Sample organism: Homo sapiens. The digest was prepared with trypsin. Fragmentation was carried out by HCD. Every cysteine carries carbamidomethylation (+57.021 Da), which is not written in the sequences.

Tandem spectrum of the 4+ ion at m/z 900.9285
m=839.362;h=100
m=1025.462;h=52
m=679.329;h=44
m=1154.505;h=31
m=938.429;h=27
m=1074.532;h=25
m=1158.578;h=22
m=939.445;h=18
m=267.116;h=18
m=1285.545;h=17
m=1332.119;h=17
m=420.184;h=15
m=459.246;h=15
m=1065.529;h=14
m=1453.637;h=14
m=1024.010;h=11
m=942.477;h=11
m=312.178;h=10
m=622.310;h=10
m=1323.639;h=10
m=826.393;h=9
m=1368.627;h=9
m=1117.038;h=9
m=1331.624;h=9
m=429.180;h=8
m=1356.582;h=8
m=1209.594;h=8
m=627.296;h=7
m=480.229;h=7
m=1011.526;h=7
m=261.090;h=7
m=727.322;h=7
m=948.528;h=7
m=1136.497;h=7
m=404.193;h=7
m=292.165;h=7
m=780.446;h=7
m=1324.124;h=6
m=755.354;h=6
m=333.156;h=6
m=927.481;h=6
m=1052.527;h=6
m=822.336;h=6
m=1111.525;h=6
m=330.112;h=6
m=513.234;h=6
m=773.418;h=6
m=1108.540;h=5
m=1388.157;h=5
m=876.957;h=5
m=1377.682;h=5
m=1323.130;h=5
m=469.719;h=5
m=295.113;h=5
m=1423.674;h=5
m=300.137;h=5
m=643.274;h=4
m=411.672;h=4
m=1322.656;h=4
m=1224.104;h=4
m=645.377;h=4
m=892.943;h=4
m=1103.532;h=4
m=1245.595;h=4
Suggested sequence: MYKGFQALGDAADIRFVYTPAMESVCGYFHR
Probability: 99%
Next best: none
PTMs: only the fixed ones
Chemical formula: C163H238N42O45S3
Calculated mass: 3599.6788 Da
Share of listed intensity explained: 86%
Cleavages seen: 22 of 30
From protein: Metalloproteinase inhibitor 1 (TIMP1, P01033)
Protein positions: 68-98
Measured neutral mass: 3599.685 Da
Order not fixed by the main ion series: M1-Y2, K3-G4, G9-D10, A11-D13, I14-F16, H30-R31
Fragment assignments: [(261.090, "int ME"), (267.116, "a2"), (292.165, "int YK"), (295.113, "b2"), (300.137, "int PAM"), (312.178, "y2"), (333.156, "int GFQ"), (404.193, "int GFQA"), (411.672, "y6-17^2+"), (420.184, "y6^2+"), (429.180, "int PAME"), (459.246, "y3"), (469.719, "y7^2+"), (480.229, "b4"), (513.234, "y8^2+"), (622.310, "y4"), (627.296, "b5"), (643.274, "y10^2+"), (679.329, "y5"), (727.322, "y12^2+"), (755.354, "b6"), (822.336, "y6-17"), (826.393, "b7"), (839.362, "y6"), (892.943, "b16^2+"), (938.429, "y7"), (942.477, "b17^2+"), (1024.010, "b18^2+"), (1025.462, "y8"), (1065.529, "b19-18^2+"), (1074.532, "b19^2+"), (1111.525, "b10"), (1117.038, "y18^2+"), (1136.497, "y9-18"), (1154.505, "y9"), (1158.578, "b21^2+"), (1224.104, "b22^2+"), (1245.595, "y21^2+"), (1285.545, "y10"), (1323.130, "b24-18^2+"), (1323.639, "b24-18^2+ 13C"), (1331.624, "y23^2+"), (1332.119, "y23^2+ 13C"), (1356.582, "y11"), (1368.627, "b13"), (1388.157, "y24^2+"), (1423.674, "y25^2+"), (1453.637, "y12")]